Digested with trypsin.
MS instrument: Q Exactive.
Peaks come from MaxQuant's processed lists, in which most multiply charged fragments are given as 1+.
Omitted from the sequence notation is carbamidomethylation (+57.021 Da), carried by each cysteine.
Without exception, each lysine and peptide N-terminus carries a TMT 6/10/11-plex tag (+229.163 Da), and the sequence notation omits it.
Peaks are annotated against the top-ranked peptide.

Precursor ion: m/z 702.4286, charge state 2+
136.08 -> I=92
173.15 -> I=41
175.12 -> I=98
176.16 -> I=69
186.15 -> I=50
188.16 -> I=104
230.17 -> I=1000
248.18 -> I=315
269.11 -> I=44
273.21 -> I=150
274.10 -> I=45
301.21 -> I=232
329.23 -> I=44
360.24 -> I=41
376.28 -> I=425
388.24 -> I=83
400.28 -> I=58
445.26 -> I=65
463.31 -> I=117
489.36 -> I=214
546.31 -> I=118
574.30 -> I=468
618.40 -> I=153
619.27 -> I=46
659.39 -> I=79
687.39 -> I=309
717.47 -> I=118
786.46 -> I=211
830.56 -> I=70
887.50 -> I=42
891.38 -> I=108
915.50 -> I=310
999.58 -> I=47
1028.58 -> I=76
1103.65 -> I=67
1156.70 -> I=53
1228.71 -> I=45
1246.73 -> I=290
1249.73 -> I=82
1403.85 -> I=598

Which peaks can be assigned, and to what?
m/z 230.17: intact tag
m/z 1403.85: precursor
m/z 574.30: b_3
m/z 376.28: y_1
m/z 915.50: b_6
m/z 687.39: b_4
m/z 489.36: y_2
m/z 786.46: b_5
m/z 618.40: y_3
m/z 546.31: a_3
m/z 717.47: y_4
m/z 659.39: a_4
m/z 1028.58: b_7
m/z 830.56: y_5
m/z 445.26: b_2
m/z 887.50: a_6

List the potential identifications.
- NTEIVEIK, high

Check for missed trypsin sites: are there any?
No.

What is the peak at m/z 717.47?
Ion y_4 is the peak at m/z 717.47: the last 4 residues (VEIK), charge 1+.

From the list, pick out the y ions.
y1, y2, y3, y4 and y5.

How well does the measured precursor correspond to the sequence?
Theory gives m/z 702.4291; the error is then -0.8 ppm.